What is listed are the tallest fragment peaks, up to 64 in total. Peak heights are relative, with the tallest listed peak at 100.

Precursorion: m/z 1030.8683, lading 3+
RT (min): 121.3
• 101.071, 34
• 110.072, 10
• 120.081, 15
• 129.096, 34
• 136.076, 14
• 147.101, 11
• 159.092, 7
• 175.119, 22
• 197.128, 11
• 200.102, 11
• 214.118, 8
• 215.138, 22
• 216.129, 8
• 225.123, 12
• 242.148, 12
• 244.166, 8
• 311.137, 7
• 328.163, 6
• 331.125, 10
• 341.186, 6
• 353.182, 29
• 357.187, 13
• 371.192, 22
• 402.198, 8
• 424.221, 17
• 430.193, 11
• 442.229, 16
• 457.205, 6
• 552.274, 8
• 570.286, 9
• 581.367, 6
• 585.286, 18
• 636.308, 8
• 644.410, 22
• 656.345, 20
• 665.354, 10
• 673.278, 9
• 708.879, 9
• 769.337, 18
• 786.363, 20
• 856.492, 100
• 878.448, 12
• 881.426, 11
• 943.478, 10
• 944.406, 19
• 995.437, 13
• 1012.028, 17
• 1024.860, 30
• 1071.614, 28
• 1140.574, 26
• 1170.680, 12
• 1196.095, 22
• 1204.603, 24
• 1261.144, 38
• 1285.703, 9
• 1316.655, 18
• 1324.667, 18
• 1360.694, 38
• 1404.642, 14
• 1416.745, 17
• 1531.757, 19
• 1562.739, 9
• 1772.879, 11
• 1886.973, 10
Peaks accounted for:
- y1 +R, 175.12
- y6, 644.41
- y8 +PD, 856.49
- y10 +SK, 1071.61
- y11 +V, 1170.68
- y12 +D, 1285.70
- y13 +M, 1416.75
- y13(2+), 708.88
- y14 +D, 1531.76
- y18(2+), 1012.03
- y20(2+) +EQ, 1140.57
- y21(2+) +Q, 1204.60
- y22(2+) +L, 1261.14
- y24(2+) +AQ, 1360.69
- b3 +ELQ, 371.19
- b4 +A, 442.23
- b5 +Q, 570.29
- y16-17(2+), 878.45
- y21-17(2+), 1196.10
- y23-17(2+), 1316.66
- b2-18, 225.12
- b3-18, 353.18
- b4-18, 424.22
- b5-18, 552.27
- b6-18, 665.35
- a2, 215.14
- precursor-18(3+), 1024.86
- int(QA), 200.10
- int(LQ), 242.15
- int(QAQ), 328.16
- imm(Q), 101.07
- imm(H), 110.07
Matches:
1) ELQAQLQEQHIQIDMDVSKPDLTAALR (99%)
Modifications: none; Molecular formula: C132H220N38O45S; Theoretical neutral mass: 3089.5815 Da; Mass error: +0.5 ppm; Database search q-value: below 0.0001; Precursor neutral mass: 3089.583 Da; Order taken from the database: E1-Q3, E8-Q9, H10-I13, S18-K19, P20-D21, L22-L26

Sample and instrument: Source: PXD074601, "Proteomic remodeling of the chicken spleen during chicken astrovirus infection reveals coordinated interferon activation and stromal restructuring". Sample: Gallus gallus. Sample conditions: strain: specific-pathogen-free White Leghorn; material: spleen; time: 4 days post-infection. The protein sample was treated with trypsin for digestion. For these measurements the instrument was Q Exactive.